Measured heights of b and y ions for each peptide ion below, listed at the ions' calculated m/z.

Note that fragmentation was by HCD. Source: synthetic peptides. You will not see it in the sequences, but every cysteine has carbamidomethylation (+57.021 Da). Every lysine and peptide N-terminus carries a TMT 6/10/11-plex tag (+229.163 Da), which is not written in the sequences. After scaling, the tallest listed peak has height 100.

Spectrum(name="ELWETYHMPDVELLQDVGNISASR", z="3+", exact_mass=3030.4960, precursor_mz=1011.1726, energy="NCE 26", peakList=[(420.2201, 10, "y4"), (594.7980, 100, "b7²⁺"), (660.3182, 60, "b8²⁺"), (704.3686, 20, "y7"), (766.3581, 20, "b10²⁺"), (803.4370, 20, "y8"), (815.8923, 10, "b11²⁺"), (856.9443, 10, "y16²⁺"), (880.4136, 20, "b12²⁺"), (918.4639, 20, "y9"), (936.9556, 30, "b13²⁺"), (993.4976, 20, "b14²⁺"), (1046.5225, 20, "y10"), (1051.5298, 20, "b6"), (1115.0404, 10, "b16²⁺"), (1159.6066, 10, "y11"), (1712.8813, 10, "y16")])

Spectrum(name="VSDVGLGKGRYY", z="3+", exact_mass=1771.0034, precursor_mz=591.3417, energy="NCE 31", peakList=[(329.2386, 5, "b1"), (345.1445, 3, "y2"), (416.2707, 1, "b2"), (486.7769, 3, "y6²⁺"), (531.2976, 55, "b3"), (543.3189, 1, "y7²⁺"), (558.2671, 2, "y4"), (571.8296, 4, "y8²⁺"), (607.8791, 5, "b8²⁺"), (621.3638, 100, "y9²⁺"), (630.3660, 4, "b4"), (636.3898, 3, "b9²⁺"), (678.8773, 2, "y10²⁺"), (687.3875, 14, "b5"), (722.3933, 15, "y11²⁺"), (972.5464, 1, "y6"), (1142.6520, 2, "y8")])

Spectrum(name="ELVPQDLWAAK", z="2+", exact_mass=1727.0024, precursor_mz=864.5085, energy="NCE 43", peakList=[(359.2128, 100, "b1"), (376.2757, 49, "y1"), (447.3128, 20, "y2"), (472.2969, 85, "b2"), (518.3500, 17, "y3"), (571.3653, 30, "b3"), (704.4293, 8, "y4"), (817.5134, 5, "y5"), (911.5035, 5, "b6"), (932.5403, 2, "y6"), (1024.5876, 1, "b7"), (1157.6516, 4, "y8")])

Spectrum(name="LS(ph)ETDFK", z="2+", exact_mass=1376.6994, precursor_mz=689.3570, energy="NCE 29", peakList=[(343.2543, 41, "b1"), (376.2757, 24, "y1"), (510.2526, 14, "b2"), (523.3442, 100, "y2"), (638.3711, 16, "y3"), (639.2952, 6, "b3"), (739.4188, 25, "y4"), (855.3699, 22, "b5"), (868.4614, 32, "y5"), (1002.4382, 3, "b6"), (1035.4597, 4, "y6")])